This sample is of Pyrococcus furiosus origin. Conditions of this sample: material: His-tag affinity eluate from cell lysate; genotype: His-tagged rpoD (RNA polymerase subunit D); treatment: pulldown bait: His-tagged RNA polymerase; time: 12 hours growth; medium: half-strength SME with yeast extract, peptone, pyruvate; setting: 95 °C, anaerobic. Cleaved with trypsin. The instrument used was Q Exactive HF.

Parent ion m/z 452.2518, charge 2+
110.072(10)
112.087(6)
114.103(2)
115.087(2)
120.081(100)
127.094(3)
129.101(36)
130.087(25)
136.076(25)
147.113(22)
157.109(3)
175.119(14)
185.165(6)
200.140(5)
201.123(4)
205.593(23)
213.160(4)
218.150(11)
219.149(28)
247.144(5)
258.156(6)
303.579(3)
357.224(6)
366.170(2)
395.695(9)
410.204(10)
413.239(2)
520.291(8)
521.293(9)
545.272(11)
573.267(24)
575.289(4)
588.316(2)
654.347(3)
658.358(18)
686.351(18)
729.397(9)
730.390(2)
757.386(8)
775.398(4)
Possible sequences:
* ITDWGLAK [good, 90%]
Formula: C42H66N10O12
Precursor mass error: +3.2 ppm
Bond coverage: 3 of 7
Source protein: Serine/threonine-protein kinase (PF0655, Q8U321)
Order not shown by the fragments: I1-G5
Assigned peaks: 147.113 y1, 218.150 y2, 573.267 b5, 686.351 b6, 757.386 b7, 129.101 y1-H2O, 130.087 y1-NH3, 200.140 y2-H2O, 201.123 y2-NH3, 545.272 a5, 658.358 a6, 729.397 a7